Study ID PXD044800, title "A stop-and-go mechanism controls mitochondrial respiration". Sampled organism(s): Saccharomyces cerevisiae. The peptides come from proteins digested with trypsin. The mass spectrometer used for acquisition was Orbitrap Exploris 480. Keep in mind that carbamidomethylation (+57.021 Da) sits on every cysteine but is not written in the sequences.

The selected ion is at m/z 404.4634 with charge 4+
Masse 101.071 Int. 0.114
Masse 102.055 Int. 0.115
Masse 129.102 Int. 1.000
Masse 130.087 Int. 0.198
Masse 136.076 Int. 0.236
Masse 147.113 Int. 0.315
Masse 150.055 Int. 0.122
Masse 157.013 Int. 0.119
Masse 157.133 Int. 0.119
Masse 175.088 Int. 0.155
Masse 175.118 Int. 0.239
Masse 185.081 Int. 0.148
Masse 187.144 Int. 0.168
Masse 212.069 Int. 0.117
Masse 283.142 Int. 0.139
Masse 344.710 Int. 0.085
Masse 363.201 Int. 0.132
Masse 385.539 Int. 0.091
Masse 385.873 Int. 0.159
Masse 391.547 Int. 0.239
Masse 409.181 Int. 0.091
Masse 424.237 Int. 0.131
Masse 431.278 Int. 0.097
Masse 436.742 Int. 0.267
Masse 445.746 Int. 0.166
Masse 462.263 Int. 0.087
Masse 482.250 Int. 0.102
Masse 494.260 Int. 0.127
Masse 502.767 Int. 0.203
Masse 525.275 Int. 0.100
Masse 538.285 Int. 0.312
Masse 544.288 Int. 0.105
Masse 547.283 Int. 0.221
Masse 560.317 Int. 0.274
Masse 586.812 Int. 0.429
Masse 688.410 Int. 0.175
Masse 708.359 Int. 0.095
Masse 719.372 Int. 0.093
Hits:
#1 NNTIPANW[Oxidation]KEQKR	0.90
Modified residues: oxidation on W8
Matched intensity: 44%
Taxon: Saccharomyces cerevisiae
Marked peaks:
101.071,imm(Q)
102.055,imm(E)
175.118,y1
212.069,b2-NH3
283.142,PAN internal
344.710,y5^2
391.547,y9^3
431.278,y3
436.742,y6-H2O^2
445.746,y6^2
494.260,y7-NH3^2
502.767,y7^2
538.285,y8^2
560.317,y4
586.812,y9^2
688.410,y5